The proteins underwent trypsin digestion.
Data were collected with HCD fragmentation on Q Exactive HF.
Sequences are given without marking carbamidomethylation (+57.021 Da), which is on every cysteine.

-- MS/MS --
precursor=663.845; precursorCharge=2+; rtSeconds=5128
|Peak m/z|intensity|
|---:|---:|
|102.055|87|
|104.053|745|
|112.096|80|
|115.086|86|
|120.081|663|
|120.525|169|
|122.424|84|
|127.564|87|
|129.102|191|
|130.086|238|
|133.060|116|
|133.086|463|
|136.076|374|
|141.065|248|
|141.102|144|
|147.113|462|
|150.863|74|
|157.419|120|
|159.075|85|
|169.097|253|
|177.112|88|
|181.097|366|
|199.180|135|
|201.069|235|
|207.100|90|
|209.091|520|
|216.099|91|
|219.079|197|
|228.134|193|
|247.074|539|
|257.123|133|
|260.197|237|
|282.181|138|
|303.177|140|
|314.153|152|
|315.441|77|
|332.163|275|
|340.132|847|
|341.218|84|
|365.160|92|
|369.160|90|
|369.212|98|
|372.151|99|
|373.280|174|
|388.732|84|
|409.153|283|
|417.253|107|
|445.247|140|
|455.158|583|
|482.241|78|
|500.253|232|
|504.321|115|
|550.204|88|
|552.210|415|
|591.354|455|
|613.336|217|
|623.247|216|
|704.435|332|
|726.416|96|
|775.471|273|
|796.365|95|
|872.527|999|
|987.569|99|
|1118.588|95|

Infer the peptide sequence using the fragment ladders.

The precursor is at m/z 663.845, its charge is 2+, and its neutral mass is 1325.675 Da.

y series | from C-terminus | start H2O + H+ (19.018):
y1 147.113: +128.095 = K
y2 260.197: +113.084 = L/I
y3 373.280: +113.083 = L/I
y4 504.321: +131.041 = M
y5 591.354: +87.033 = S
y6 704.435: +113.081 = L/I
y7 775.471: +71.036 = A
y8 872.527: +97.056 = P
y10 1118.588: +246.061 = a gap, perhaps D + M
Gap from the last y ion to MH+: 208.09 = a gap, perhaps A + H

b series | from N-terminus | start H+ (1.007):
b2 209.091: +208.084 = a gap, perhaps A + H
b3 340.132: +131.041 = M
b4 455.158: +115.026 = D
b5 552.210: +97.052 = P
b6 623.247: +71.037 = A

Together the steps give [gap 208.084]MDPALSMLLK, with each open stretch written as its mass. Mass does not tell L from I, so L stands for either.

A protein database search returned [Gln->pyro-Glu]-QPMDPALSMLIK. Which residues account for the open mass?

- [Gln->pyro-Glu]-QP: calculated 208.085, observed 208.084
Calculated mass 1325.672 Da; observed 1325.675 Da.

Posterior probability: 99%
Interpreted peaks:
- Imm-M, 104.05
- y_1-H2O, 129.10
- y_1-NH3, 130.09
- internal PA-CO, 141.10
- y_1, 147.11
- internal PA, 169.10
- a_2, 181.10
- internal SM-H2O, 201.07
- b_2, 209.09
- internal SM, 219.08
- internal MD, 247.07
- y_2, 260.20
- internal PAL, 282.18
- internal LSM-H2O, 314.15
- internal LSM, 332.16
- b_3, 340.13
- internal PALS, 369.21
- y_3, 373.28
- internal LSML, 445.25
- b_4, 455.16
- internal PALSM, 500.25
- y_4, 504.32
- b_5, 552.21
- y_5, 591.35
- internal PALSML, 613.34
- b_6, 623.25
- y_6, 704.44
- y_7, 775.47
- y_8, 872.53
- y_10, 1118.59